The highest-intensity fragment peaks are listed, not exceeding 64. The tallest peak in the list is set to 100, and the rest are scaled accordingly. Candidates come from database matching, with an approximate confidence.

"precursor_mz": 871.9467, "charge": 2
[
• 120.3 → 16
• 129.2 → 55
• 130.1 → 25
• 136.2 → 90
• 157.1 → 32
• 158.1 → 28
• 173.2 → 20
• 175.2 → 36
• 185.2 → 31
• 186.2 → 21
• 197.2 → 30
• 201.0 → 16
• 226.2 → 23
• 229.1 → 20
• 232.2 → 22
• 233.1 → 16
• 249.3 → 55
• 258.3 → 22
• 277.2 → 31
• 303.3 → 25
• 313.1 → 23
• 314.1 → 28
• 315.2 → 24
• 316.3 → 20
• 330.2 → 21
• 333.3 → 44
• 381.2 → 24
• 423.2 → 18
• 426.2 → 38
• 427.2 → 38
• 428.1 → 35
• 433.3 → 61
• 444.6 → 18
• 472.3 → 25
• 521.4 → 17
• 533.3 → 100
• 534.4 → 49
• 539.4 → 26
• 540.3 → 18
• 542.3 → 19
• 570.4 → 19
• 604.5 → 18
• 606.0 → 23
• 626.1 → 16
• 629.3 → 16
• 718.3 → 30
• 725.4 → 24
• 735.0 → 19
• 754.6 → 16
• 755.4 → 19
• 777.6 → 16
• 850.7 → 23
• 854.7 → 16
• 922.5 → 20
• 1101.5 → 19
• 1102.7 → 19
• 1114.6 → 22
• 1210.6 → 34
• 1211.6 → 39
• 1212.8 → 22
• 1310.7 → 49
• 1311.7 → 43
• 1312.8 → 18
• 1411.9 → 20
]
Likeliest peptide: LYRPVFYGVDAETGR (99%)
PTMs: none; Error: +0.0 ppm; Intensity explained: 37%; Backbone bonds with an ion: 7 of 14; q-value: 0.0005; Residues the ladder does not order: L1-Y2, P4-V5, F6-D10, A11-E12
Ion assignments:
[
• 120.3 → 16 unassigned
• 129.2 → 55 unassigned
• 130.1 → 25 unassigned
• 136.2 → 90 imm. Y
• 157.1 → 32 y1-H2O+
• 158.1 → 28 unassigned
• 173.2 → 20 unassigned
• 175.2 → 36 y1+
• 185.2 → 31 unassigned
• 186.2 → 21 unassigned
• 197.2 → 30 unassigned
• 201.0 → 16 unassigned
• 226.2 → 23 unassigned
• 229.1 → 20 unassigned
• 232.2 → 22 y2+
• 233.1 → 16 unassigned
• 249.3 → 55 a2+
• 258.3 → 22 unassigned
• 277.2 → 31 b2+
• 303.3 → 25 unassigned
• 313.1 → 23 unassigned
• 314.1 → 28 unassigned
• 315.2 → 24 unassigned
• 316.3 → 20 unassigned
• 330.2 → 21 unassigned
• 333.3 → 44 y3+
• 381.2 → 24 unassigned
• 423.2 → 18 unassigned
• 426.2 → 38 unassigned
• 427.2 → 38 unassigned
• 428.1 → 35 unassigned
• 433.3 → 61 b3+
• 444.6 → 18 unassigned
• 472.3 → 25 unassigned
• 521.4 → 17 unassigned
• 533.3 → 100 y5+
• 534.4 → 49 unassigned
• 539.4 → 26 unassigned
• 540.3 → 18 unassigned
• 542.3 → 19 unassigned
• 570.4 → 19 unassigned
• 604.5 → 18 unassigned
• 606.0 → 23 b10++
• 626.1 → 16 unassigned
• 629.3 → 16 b5+
• 718.3 → 30 unassigned
• 725.4 → 24 unassigned
• 735.0 → 19 unassigned
• 754.6 → 16 unassigned
• 755.4 → 19 unassigned
• 777.6 → 16 unassigned
• 850.7 → 23 unassigned
• 854.7 → 16 unassigned
• 922.5 → 20 b7-NH3+
• 1101.5 → 19 unassigned
• 1102.7 → 19 unassigned
• 1114.6 → 22 y10+
• 1210.6 → 34 b10+
• 1211.6 → 39 unassigned
• 1212.8 → 22 unassigned
• 1310.7 → 49 y12+
• 1311.7 → 43 y12+ iso1
• 1312.8 → 18 unassigned
• 1411.9 → 20 unassigned
]

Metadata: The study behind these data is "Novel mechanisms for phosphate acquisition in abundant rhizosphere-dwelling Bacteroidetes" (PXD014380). This one is from Flavobacterium sp. 316. The sample: strain: DSM2064 (UW101); treatment: phosphate replete; dose: 1.4 mM KH2PO4; medium: Minimal A medium with glucose. The protein sample was treated with trypsin for digestion. The measurements were made on Orbitrap Fusion ETD. Fragments were measured at unit resolution, so match them within 0.5 m/z.